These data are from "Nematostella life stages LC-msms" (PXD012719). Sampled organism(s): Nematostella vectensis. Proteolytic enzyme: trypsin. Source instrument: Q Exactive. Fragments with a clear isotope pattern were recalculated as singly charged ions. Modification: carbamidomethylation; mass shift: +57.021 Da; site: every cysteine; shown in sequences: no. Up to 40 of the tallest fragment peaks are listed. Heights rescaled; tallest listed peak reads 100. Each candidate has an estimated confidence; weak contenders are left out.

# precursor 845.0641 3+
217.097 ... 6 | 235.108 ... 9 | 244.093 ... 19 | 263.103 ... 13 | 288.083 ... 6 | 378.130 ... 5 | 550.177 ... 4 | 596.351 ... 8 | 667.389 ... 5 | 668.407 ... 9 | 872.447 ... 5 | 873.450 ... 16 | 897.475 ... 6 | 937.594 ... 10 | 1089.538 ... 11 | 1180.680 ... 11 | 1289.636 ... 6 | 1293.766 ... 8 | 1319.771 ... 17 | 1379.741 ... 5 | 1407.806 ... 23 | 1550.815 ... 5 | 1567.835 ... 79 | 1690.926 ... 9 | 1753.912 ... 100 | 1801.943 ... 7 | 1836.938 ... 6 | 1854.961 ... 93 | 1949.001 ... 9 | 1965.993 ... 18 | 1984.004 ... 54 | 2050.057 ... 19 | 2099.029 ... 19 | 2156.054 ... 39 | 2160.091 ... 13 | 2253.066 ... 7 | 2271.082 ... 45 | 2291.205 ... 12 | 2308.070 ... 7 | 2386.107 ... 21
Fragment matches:
y6	668.407
y8	937.594
y10	1180.680
y11	1293.766
y12	1407.806
y13	1567.835
y14	1753.912
y15	1854.961
y16	1984.004
y17	2099.029
y18	2156.054
y19	2271.082
y20	2386.107
b2	263.103
b3	378.130
b5	550.177
y13-NH3	1550.815
y15-H2O	1836.938
y16-H2O	1965.993
y19-H2O	2253.066
a2	235.108
NE internal	244.093
DDG internal	288.083
Rank 1: FDDGDETWCNLNEIRPVPLSR [confident]
Modified residues: only the fixed ones
Precursor error: +0.1 ppm
Intensity explained: 79%
Protein: Tudor domain-containing protein (NEMVEDRAFT_v1g248415, A7T0X8)
Position in protein: 271-291
Protein's organism: Nematostella vectensis
Precursor neutral mass: 2532.170 Da
Order not shown by the fragments: N12-E13, I14-R15, P16-R21